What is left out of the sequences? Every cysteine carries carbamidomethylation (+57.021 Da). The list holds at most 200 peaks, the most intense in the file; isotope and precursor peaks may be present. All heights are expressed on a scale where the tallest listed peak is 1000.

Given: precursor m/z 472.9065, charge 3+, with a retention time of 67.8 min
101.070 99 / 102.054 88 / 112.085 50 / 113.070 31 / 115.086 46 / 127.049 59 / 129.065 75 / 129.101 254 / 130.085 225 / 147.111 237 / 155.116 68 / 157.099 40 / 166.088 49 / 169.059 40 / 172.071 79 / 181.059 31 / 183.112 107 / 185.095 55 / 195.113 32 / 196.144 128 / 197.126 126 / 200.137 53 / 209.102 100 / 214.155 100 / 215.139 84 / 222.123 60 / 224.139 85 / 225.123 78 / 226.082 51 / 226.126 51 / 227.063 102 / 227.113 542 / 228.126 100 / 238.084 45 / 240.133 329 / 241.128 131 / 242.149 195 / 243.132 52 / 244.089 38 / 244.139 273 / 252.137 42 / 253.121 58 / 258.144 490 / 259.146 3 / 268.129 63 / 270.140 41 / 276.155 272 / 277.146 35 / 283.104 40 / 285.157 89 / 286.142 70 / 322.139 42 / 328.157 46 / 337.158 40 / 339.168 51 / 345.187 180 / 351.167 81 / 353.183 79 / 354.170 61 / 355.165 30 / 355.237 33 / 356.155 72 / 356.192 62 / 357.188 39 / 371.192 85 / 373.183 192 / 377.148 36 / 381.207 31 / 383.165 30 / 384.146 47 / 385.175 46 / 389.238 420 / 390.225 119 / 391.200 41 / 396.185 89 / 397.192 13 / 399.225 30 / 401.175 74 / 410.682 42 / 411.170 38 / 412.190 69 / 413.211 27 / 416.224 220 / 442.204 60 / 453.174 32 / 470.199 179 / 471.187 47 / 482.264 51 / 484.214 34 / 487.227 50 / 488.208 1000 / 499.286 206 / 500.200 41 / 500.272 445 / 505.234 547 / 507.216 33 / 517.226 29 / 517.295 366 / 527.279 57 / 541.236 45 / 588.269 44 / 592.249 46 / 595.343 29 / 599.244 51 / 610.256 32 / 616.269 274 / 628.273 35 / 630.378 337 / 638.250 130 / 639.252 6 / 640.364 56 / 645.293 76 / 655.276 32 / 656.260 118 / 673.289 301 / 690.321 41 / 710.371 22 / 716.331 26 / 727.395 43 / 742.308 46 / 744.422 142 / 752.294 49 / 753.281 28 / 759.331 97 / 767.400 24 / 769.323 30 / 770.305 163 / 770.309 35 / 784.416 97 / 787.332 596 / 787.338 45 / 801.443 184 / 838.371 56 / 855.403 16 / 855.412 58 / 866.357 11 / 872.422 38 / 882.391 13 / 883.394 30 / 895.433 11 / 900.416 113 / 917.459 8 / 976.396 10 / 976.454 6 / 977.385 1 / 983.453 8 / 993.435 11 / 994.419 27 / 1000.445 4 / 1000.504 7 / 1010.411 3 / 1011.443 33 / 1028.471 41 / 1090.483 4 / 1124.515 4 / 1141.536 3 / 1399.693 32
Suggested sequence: SREDQGNIQIEK 0.99
Chemical formula: C57H97N19O23
Precursor mass error: -2.0 ppm
Backbone bonds with an ion: 10 of 11
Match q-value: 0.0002
Observed mass: 1415.698 Da
Order not shown by the fragments: S1-R2
Peaks accounted for: 488.208 is b4, 787.332 is b7, 227.113 is b2-NH3, 258.144 is y2-H2O, 500.272 is y4-NH3, 389.238 is y3, 517.295 is y4, 630.378 is y5, 673.289 is b6, 616.269 is b5, 244.139 is b2, 276.155 is y2, 129.101 is y1-H2O, 147.111 is y1, 130.085 is y1-NH3, 499.286 is y4-H2O, 242.149 is int IQ, 373.183 is b3, 801.443 is y7, 345.187 is a3, 470.199 is b4-H2O, 770.305 is b7-NH3, 744.422 is y6, 656.260 is b6-NH3, 900.416 is b8, 214.155 is int IQ-CO, 101.070 is imm(Q), 784.416 is y7-NH3, 759.331 is a7, 285.157 is int GNI, 102.054 is imm(E), 371.192 is int QIE, 215.139 is int IE-CO, 172.071 is int GN, 353.183 is int QIE-H2O, 225.123 is int IE-H2O, 645.293 is a6, 401.175 is int RED, 356.155 is b3-NH3, 356.192 is int NIQ, 442.204 is b8-NH3^2, 243.132 is int IE, 599.244 is b5-NH3, 112.085 is imm(R-NH3), 471.187 is b4-NH3, 588.269 is a5, 727.395 is y6-NH3, 1028.471 is b9, 872.422 is a8, 1011.443 is b9-NH3, 655.276 is b6-H2O, 769.323 is b7-H2O, 383.165 is int RED-H2O, 883.394 is b8-NH3, 413.211 is int QGNI, 882.391 is b8-H2O, 1124.515 is b10-NH3, 259.146 is y2-H2O isotope

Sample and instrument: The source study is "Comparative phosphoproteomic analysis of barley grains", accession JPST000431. Experimental condition: organism: Hordeum vulgare; material: seed embryo; extract: phosphopeptide enrichment (HAMMOC). Proteolysis: trypsin. Acquired on TripleTOF 5600.